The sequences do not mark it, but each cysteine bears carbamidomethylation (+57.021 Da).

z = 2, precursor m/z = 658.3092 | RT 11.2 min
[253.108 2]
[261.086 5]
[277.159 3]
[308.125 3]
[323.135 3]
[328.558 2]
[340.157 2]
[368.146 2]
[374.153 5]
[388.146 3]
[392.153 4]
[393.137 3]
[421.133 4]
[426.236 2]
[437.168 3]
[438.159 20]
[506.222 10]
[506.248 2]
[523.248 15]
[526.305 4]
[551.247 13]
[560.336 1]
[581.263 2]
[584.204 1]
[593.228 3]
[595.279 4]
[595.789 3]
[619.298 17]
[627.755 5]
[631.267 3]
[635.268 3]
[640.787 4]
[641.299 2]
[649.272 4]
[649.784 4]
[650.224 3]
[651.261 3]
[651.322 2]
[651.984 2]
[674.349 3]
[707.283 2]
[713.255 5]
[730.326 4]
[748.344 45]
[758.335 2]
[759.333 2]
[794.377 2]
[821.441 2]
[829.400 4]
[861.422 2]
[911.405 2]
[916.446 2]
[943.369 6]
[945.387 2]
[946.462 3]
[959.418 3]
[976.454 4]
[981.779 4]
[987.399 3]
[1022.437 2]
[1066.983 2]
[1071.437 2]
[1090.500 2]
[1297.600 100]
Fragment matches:
y4: 506.222
y5 +L: 619.298
y6 +E: 748.344
y7 +I: 861.422
y8 +D: 976.454
y9 +N: 1090.500
b3 +QPN: 340.157
y6-H2O: 730.326
y8-NH3: 959.418
b3-NH3: 323.135
b4-NH3: 438.159
b5-NH3: 551.247
b9-H2O: 1022.437
p-NH3^2: 649.784
Possible peptides: {"QPNDIELDDTR": 0.99}
Share of listed intensity explained: 34%
Bonds covered: 6 of 10
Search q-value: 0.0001

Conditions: The biological material was derived from Saccharomyces cerevisiae. The enzyme used for digestion was trypsin. Instrument: timsTOF Pro.